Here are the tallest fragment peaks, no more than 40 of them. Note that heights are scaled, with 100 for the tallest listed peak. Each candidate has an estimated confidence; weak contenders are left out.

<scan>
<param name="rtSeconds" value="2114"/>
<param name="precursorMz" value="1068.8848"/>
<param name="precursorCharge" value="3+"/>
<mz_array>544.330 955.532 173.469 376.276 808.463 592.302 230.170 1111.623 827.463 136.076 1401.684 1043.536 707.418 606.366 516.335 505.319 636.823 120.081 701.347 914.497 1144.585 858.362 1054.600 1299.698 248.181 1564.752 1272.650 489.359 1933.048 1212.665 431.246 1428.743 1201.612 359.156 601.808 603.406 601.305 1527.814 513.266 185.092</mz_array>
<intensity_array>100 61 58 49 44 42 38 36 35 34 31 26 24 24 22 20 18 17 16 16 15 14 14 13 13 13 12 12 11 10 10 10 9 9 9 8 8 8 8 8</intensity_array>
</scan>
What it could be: {"[TMT6plex]-SNIPWSETGAEYIVESTGVFTTTEK[TMT6plex]": 0.99}
Modified residues: a TMT 6/10/11-plex tag on the N-terminus and a TMT 6/10/11-plex tag on K25
Precursor mass error: +1.4 ppm
Matched intensity: 76%
Backbone bonds with an ion: 22 of 24
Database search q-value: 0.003
Precursor neutral mass: 3203.633 Da
Specificity: one end was not made by the enzyme
Fragment ions:
| m/z | ion |
|---|---|
| 120.081 | immonium F |
| 136.076 | immonium Y |
| 230.170 | cleaved tag |
| 359.156 | int(ETGA) |
| 376.276 | y1 |
| 431.246 | b2 |
| 505.319 | y2 |
| 516.335 | a3 |
| 544.330 | b3 |
| 606.366 | y3 |
| 707.418 | y4 |
| 808.463 | y5 |
| 827.463 | b5 |
| 914.497 | b6 |
| 955.532 | y6 |
| 1043.536 | b7 |
| 1054.600 | y7 |
| 1111.623 | y8 |
| 1144.585 | b8 |
| 1201.612 | b9 |
| 1212.665 | y9 |
| 1272.650 | b10 |
| 1299.698 | y10 |
| 1401.684 | b11 |
| 1428.743 | y11 |
| 1527.814 | y12 |
| 1564.752 | b12 |

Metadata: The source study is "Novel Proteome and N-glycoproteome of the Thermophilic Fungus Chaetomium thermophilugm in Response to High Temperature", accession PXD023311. The analysed material came from Thermochaetoides thermophila. The digest was prepared with trypsin. MS/MS on Q Exactive Plus, fragmentation by HCD.